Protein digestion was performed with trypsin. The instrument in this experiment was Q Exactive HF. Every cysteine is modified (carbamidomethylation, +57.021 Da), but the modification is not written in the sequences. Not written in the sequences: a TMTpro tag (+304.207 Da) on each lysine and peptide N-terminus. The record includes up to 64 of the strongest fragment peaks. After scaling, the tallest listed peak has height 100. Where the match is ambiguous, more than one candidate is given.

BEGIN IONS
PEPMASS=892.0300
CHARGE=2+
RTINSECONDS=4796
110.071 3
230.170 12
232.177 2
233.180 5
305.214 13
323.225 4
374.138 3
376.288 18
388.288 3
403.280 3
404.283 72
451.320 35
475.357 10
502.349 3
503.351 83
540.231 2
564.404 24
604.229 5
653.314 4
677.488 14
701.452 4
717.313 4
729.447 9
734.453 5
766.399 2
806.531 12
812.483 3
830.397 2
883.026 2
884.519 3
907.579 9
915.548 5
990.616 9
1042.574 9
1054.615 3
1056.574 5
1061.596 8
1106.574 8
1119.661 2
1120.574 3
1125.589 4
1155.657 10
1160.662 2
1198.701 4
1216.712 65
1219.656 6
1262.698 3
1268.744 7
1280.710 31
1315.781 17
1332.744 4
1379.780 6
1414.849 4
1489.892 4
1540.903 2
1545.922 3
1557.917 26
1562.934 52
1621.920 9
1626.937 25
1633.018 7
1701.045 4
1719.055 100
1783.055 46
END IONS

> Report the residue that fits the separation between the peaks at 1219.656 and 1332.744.
The separation is 113.088, consistent with leucine or isoleucine (L/I) at residue mass 113.084.

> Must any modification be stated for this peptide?
Modified: yes (oxidation on M5).

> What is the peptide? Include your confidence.
1) VVPEM(+15.99)TEILK: 0.99

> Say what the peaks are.
503.351 (b2), 404.283 (b1), 1216.712 (y8-CH4SO), 1783.055 (parent), 451.320 (y1), 1280.710 (y8), 564.404 (y2), 376.288 (a1), 1315.781 (y9-CH4SO), 677.488 (y3), 305.214 (intact tag), 806.531 (y4), 1155.657 (b8-CH4SO), 475.357 (a2), 907.579 (y5), 1042.574 (b7-CH4SO), 990.616 (y6-CH4SO), 729.447 (b4), 1106.574 (b7), 1268.744 (b9-CH4SO), 1379.780 (y9), 1219.656 (b8), 604.229 (int PEM(+15.99)TE), 1332.744 (b9), 717.313 (int PEM(+15.99)TEI), 701.452 (a4), 1054.615 (y6), 374.138 (int PEM(+15.99)), 1262.698 (y8-H2O), 812.483 (b5-CH4SO), 1119.661 (y7-CH4SO), 883.026 (parent-H2O++)